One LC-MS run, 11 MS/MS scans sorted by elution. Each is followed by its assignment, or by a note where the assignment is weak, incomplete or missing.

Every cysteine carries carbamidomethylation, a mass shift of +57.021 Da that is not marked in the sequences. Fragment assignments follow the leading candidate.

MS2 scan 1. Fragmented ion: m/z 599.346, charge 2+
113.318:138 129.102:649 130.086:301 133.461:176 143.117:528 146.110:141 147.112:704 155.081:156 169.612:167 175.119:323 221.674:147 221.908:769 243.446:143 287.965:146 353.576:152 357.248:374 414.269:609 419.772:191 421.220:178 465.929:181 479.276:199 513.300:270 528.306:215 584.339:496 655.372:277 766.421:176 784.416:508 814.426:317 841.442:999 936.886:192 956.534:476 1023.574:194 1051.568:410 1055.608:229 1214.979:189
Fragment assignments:
841.442: b9
147.112: y1
129.102: y1-H2O
414.269: y4
784.416: b8
584.339: b6
956.534: y9
1051.568: b11
357.248: y3
814.426: y8
130.086: y1-NH3
655.372: b7
513.300: b5
1055.608: y10
528.306: y10(2+)
1023.574: a11
421.220: b9(2+)
155.081: internal GP
Candidates, best first: {"AAVK[+14.0157]EAAEGPLK": "90%"}
Modified residues: methylation on K4
Molecular formula: C53H92N14O17
Calculated monoisotopic mass: 1196.6765 Da

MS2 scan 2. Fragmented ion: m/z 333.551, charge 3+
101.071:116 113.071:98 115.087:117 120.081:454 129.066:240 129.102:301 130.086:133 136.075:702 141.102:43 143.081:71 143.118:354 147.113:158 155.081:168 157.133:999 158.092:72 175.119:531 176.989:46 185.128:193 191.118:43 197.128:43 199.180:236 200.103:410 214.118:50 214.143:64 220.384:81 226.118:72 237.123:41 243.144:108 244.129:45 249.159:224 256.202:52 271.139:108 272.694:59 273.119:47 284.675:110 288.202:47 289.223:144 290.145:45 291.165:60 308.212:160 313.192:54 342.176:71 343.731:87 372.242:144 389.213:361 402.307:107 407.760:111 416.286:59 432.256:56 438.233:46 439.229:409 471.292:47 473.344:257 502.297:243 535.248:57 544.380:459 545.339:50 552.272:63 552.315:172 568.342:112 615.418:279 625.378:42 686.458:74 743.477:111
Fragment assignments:
157.133: a2
544.380: y5
200.103: internal AGA
129.102: y1-H2O
615.418: y6
473.344: y4
185.128: b2
308.212: y6(2+)
147.113: y1
372.242: y8(2+)
289.223: y2
130.086: y1-NH3
407.760: y9(2+)
743.477: y8
271.139: internal AGAA
402.307: y3
343.731: y7(2+)
686.458: y7
272.694: y5(2+)
214.118: internal AAA
Candidates, best first: {"AIAGAAAALK[+14.0157]K": "90%"}
Modified residues: methylation on K10
Molecular formula: C45H83N13O12
Calculated monoisotopic mass: 997.6284 Da

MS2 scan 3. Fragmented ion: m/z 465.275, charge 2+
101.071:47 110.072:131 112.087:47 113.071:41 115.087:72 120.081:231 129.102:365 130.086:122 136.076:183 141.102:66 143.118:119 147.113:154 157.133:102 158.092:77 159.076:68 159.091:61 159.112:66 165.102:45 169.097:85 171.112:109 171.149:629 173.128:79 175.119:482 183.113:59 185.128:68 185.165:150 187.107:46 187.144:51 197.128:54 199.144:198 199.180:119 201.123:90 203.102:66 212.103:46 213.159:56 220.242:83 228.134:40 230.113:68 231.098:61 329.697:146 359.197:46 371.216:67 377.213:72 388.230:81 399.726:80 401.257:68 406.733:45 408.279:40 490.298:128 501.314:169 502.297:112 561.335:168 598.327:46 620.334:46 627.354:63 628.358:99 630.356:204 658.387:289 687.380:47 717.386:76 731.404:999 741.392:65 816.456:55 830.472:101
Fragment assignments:
731.404: y6
171.149: a2
175.119: y1
630.356: y5
199.144: b2
501.314: y4
830.472: y7
388.230: y3
158.092: y1-NH3
112.087: imm R-NH3
406.733: y7-H2O(2+)
Candidates, best first: {"VVTQ[+0.9840]LVNR": "90%", "VVTQLVN[+0.9840]R": "5%"}
Modified residues: deamidation on Q4
Molecular formula: C40H72N12O13
Calculated monoisotopic mass: 928.5342 Da

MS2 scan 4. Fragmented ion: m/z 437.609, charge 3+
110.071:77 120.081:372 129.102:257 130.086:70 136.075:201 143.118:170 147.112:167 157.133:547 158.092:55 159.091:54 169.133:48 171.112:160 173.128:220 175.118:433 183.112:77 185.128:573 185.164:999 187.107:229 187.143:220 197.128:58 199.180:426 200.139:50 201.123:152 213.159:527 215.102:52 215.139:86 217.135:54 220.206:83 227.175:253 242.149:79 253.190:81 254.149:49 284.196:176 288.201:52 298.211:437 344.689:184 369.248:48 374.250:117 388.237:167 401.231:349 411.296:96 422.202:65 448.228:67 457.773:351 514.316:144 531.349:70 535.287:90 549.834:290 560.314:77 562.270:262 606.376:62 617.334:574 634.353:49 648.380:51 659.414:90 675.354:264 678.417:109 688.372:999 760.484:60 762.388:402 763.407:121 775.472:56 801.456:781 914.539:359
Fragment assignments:
688.372: y7
185.164: a2
801.456: y8
617.334: y6
185.128: internal LA
157.133: internal LA-CO
213.159: b2
298.211: internal LAI
175.118: y1
199.180: internal II-CO
914.539: y9
457.773: y9(2+)
401.231: y8(2+)
549.834: y11(2+)
227.175: internal II
344.689: y7(2+)
284.196: b3
514.316: y10(2+)
374.250: y3
411.296: internal LAII
242.149: internal LAG
560.314: y5
606.376: y12(2+)
158.092: y1-NH3
200.139: internal GK[+14.0157]
Candidates, best first: {"VLAIILAGGEGK[+14.0157]R": "85%"}
Modified residues: methylation on K12
Molecular formula: C59H107N17O16
Calculated monoisotopic mass: 1309.8082 Da

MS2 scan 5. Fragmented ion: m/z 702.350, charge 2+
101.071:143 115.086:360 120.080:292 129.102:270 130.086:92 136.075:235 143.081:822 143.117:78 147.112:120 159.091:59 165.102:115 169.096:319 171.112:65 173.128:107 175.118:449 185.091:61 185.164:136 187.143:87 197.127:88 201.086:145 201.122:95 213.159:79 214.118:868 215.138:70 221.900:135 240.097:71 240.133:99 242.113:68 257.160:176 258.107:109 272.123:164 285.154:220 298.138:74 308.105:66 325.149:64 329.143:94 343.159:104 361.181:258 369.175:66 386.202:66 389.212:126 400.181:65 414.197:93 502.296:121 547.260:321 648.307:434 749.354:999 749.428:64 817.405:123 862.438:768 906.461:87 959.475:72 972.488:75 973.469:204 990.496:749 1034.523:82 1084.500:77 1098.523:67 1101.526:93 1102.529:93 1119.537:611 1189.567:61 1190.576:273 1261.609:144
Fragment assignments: -
Candidates, best first: no peptide assigned

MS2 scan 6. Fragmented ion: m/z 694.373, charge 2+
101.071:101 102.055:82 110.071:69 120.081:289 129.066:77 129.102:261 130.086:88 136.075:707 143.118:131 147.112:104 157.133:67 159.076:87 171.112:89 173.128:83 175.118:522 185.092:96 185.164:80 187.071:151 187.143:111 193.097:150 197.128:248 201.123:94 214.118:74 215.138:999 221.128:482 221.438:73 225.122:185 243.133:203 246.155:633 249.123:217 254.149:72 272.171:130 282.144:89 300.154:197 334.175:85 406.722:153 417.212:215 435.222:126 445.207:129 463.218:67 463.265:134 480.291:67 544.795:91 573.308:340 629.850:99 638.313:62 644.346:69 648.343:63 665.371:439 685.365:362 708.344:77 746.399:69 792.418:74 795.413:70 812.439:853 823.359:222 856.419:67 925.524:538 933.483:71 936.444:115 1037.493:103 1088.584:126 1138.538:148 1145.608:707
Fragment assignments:
215.138: a2
812.439: y6
136.075: imm Y
1145.608: y9
925.524: y7
175.118: y1
665.371: y5
685.365: parent-H2O(2+)
573.308: y9(2+)
120.081: imm F
243.133: b2
300.154: b3
225.122: b2-H2O
406.722: y6(2+)
463.265: y7(2+)
143.118: internal IG-CO
445.207: b4-H2O
435.222: a4
1088.584: y8
101.071: imm Q
629.850: y10(2+)
544.795: y8(2+)
171.112: internal IG
282.144: b3-H2O
334.175: internal IGY
102.055: a1
795.413: y6-NH3
463.218: b4
480.291: y3
648.343: y5-NH3
Candidates, best first: {"EIGYLFGQYK[+14.0157]R": "90%"}
Modified residues: methylation on K10
Molecular formula: C66H98N16O17
Calculated monoisotopic mass: 1386.7296 Da

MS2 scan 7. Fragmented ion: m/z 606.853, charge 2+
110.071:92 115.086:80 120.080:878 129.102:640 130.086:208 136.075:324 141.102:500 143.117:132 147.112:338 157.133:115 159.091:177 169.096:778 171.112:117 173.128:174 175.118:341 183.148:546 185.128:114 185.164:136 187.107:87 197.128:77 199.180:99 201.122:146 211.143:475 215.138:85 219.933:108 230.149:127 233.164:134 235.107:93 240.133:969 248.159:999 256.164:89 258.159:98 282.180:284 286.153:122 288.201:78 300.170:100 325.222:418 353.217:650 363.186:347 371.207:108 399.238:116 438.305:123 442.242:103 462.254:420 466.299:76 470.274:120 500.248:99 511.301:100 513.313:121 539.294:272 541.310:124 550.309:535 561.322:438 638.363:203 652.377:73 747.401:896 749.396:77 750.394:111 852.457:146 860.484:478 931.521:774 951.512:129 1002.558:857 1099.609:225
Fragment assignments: -
Candidates, best first: no peptide assigned

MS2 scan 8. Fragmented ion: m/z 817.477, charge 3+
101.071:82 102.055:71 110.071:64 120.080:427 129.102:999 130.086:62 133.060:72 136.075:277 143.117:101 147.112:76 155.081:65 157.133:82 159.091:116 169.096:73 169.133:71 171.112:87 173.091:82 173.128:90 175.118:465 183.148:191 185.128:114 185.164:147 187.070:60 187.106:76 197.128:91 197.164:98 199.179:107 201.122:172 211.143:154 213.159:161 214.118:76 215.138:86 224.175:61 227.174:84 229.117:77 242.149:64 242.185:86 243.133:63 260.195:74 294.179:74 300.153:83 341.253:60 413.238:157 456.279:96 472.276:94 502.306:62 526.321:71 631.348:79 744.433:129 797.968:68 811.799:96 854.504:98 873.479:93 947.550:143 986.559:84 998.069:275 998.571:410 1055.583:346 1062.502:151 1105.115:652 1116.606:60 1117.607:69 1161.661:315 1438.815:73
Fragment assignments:
175.118: y1
947.550: y15(2+)
744.433: y6
159.091: imm W
854.504: b7
456.279: b4
873.479: y7
242.185: b2
986.559: y8
101.071: imm Q
631.348: y5
1438.815: y12
102.055: imm E
797.968: y13(2+)
502.306: y4
224.175: b2-H2O
341.253: b3
Candidates, best first: {"KLVDVWLRPLLEIEIEQAKR isolated at M+2": "90%"}
Modified residues: none
Molecular formula: C113H190N30O30
Calculated monoisotopic mass: 2447.4264 Da

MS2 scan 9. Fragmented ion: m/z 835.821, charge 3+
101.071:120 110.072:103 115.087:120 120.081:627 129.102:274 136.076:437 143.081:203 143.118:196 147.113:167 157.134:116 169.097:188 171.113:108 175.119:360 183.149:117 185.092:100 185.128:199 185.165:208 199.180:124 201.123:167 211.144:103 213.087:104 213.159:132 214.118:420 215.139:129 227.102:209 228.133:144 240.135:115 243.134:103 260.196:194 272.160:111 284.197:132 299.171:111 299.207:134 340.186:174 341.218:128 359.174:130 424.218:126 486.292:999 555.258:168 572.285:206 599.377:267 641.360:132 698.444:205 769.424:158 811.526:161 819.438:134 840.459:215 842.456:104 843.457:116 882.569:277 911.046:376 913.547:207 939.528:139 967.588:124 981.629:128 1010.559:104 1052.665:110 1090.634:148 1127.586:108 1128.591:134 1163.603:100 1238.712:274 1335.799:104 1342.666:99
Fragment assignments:
486.292: y4
214.118: b3
911.046: y18(2+)
882.569: y8
129.102: y1-H2O
599.377: y5
572.285: b6
698.444: y6
143.081: b2
260.196: y2
340.186: internal LPE
555.258: b6-NH3
147.113: y1
811.526: y7
284.197: internal VAL
359.174: internal LNM
341.218: internal PTK[+14.0157]
981.629: y9
424.218: b5-NH3
967.588: y19(2+)
101.071: imm Q
115.087: a2
299.171: internal ALN
1052.665: y10
Candidates, best first: {"AAALNMIPTK[+14.0157]TGAAQAVALVLPELK": "80%"}

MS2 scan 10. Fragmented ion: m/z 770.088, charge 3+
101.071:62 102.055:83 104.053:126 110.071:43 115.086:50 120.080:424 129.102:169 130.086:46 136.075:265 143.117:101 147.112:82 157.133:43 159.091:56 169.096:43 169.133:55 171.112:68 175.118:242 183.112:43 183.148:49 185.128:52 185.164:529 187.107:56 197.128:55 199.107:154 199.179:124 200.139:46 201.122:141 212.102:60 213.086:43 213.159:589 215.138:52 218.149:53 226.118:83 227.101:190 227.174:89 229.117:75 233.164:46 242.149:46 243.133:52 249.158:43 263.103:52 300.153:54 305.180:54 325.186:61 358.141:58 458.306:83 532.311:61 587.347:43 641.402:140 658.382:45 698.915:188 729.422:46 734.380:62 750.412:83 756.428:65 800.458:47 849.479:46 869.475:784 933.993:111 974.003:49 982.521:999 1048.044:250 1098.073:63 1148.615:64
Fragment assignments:
982.521: y18(2+)
869.475: y16(2+)
213.159: b2
185.164: a2
1048.044: y19(2+)
175.118: y1
227.101: internal PE
698.915: y13(2+)
199.107: internal PE-CO
201.122: internal EV-CO
641.402: y12(2+)
104.053: imm M
199.179: internal LL-CO
933.993: y17(2+)
227.174: internal LL
458.306: y4
102.055: imm E
229.117: internal EV
756.428: y14(2+)
358.141: internal MPE
300.153: internal AEV
185.128: internal LA
974.003: y18-NH3(2+)
800.458: y8
729.422: y7
658.382: y6
157.133: internal LA-CO
587.347: y5
Candidates, best first: {"IVMPEPEDDRVLLAAAEVLAR isolated at M+1": "99%"}
Modified residues: none
Molecular formula: C101H171N27O32S
Calculated monoisotopic mass: 2306.2304 Da

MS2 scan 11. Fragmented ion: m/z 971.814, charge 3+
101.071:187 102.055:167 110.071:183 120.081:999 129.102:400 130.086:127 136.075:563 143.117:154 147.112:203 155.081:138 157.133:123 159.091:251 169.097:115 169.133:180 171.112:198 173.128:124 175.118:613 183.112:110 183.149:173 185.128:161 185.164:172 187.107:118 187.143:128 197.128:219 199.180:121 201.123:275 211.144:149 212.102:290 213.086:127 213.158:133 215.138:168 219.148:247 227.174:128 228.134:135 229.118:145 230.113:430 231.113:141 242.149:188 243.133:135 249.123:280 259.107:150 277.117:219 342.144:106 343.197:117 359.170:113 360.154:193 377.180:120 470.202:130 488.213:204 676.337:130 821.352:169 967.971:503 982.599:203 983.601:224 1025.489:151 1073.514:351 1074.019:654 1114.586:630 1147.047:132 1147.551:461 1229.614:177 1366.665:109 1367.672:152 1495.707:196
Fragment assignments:
120.081: imm F
1074.019: y18(2+)+i
1114.586: y9
175.118: y1
967.971: y16(2+)
1147.551: y19(2+)+i
1073.514: y18(2+)
249.123: a2
159.091: imm W
277.117: b2
488.213: b4-H2O
1495.707: y12
360.154: b3-H2O
101.071: imm Q
110.071: imm H
1229.614: y10
102.055: a1
1367.672: y11+i
259.107: b2-H2O
1147.047: y19(2+)
676.337: y5
377.180: internal FTQ
343.197: internal TQI
359.170: internal FPN
1366.665: y11
Candidates, best first: {"EFTQIFPNPGWVEHDPVEIWESVR isolated at M+2": "90%"}
Modified residues: none
Molecular formula: C136H191N33O39
Calculated monoisotopic mass: 2910.3977 Da

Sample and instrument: Ancient human dental calculus specimens were analysed to compare how the demineralisation acid (EDTA or HCl) and the protein extraction method (ultrafiltration, acetone precipitation or SP3 magnetic beads) affect recovered proteome complexity and sequence coverage. Soluble and insoluble (GuHCl) protein fractions were processed separately or pooled, with extraction blanks run alongside. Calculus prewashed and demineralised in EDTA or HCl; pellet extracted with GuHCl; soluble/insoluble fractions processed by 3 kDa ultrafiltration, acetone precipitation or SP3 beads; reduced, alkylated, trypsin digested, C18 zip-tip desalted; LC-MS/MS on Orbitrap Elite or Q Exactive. Sample conditions: organism: Homo sapiens; material: ancient dental calculus; protein fraction: insoluble (GuHCl). The protein sample was treated with trypsin for digestion.